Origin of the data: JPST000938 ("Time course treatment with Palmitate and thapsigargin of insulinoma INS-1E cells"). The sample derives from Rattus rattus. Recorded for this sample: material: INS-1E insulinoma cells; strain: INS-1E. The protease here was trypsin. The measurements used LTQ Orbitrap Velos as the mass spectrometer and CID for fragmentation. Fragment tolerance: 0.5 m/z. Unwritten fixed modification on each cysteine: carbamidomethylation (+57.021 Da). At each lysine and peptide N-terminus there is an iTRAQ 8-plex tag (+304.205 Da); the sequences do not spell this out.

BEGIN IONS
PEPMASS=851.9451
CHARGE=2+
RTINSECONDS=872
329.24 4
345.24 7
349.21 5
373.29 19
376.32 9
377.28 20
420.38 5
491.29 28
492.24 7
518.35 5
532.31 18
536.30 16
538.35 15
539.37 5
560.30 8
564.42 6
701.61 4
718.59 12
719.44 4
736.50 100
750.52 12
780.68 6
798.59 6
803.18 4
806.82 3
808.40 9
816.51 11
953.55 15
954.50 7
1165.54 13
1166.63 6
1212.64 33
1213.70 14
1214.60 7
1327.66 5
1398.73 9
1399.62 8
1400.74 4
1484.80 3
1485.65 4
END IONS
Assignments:
m/z 538.35: y2
m/z 750.52: y4
m/z 1212.64: y8
m/z 1327.66: y9
m/z 376.32: b1
m/z 491.29: b2
m/z 953.55: b6
m/z 1165.54: b8
m/z 808.40: b5-NH3
m/z 492.24: b2 M+1
m/z 539.37: y2 M+1
m/z 954.50: b6 M+1
m/z 1166.63: b8 M+1
m/z 1213.70: y8 M+1
Proposed peptide: ADGYNQPDSK (0.90)
Mods: only the fixed ones
Chemical formula: C59[13C]14H115N19[15N]2O25
Intensity explained: 37%
Bond coverage: 4 of 9
Neutral mass: 1701.876 Da
Residues the ladder does not order: G3-Q6, P7-D8, S9-K10